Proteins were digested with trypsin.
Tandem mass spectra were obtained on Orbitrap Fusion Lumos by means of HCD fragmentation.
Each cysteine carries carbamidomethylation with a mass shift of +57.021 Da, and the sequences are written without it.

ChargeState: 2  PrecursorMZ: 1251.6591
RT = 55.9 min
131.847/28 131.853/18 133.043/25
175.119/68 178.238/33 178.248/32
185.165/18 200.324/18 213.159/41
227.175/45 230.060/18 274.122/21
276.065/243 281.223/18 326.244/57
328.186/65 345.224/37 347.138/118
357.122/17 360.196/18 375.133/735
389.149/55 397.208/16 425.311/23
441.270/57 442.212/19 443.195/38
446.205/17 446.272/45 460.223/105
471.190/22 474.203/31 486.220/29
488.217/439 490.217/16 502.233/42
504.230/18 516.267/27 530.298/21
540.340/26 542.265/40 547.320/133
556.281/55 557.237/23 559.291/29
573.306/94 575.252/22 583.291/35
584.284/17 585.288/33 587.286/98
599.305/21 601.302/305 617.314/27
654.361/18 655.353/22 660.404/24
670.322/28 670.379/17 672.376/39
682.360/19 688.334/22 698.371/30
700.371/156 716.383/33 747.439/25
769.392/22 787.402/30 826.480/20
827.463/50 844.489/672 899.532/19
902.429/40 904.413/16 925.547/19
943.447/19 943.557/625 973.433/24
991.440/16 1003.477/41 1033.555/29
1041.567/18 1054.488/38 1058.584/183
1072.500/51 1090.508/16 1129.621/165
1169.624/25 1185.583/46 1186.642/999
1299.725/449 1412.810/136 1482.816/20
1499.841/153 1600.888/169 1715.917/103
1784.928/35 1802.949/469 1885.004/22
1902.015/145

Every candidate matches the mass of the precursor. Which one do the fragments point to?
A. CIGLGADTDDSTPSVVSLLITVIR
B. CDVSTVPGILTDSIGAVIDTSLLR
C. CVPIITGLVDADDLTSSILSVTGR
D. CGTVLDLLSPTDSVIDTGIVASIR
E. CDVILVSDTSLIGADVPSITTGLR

The answer is E. Matched b and y ions per candidate: 2 for A, 3 for B, 2 for C, 2 for D and 27 for E.

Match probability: 0.99
Labelled peaks:
y1 175.12
y3 345.22
y4 446.27
y5 547.32
y6 660.40
y7 747.44
y8 844.49
y9 943.56
y10 1058.58
y11 1129.62
y12 1186.64
y13 1299.73
y14 1412.81
y15 1499.84
y16 1600.89
y17 1715.92
y18 1802.95
y19 1902.02
b2 276.07
b3 375.13
b4 488.22
b5 601.30
b6 700.37
b7 787.40
b8 902.43
b9 1003.48
b10 1090.51
y5-NH3 530.30
y8-H2O 826.48
y8-NH3 827.46
y9-H2O 925.55
y10-NH3 1041.57
y12-NH3 1169.62
y15-NH3 1482.82
y18-H2O 1784.93
y19-NH3 1885.00
b3-H2O 357.12
b5-H2O 583.29
b6-H2O 682.36
b7-H2O 769.39
b10-H2O 1072.50
b11-H2O 1185.58
a1 133.04
a3 347.14
a4 460.22
a5 573.31
a6 672.38
internal VI-CO 185.17
internal VI 213.16
internal IL 227.18
internal VIL 326.24
internal DVI 328.19
internal VILV 425.31
internal DVIL 441.27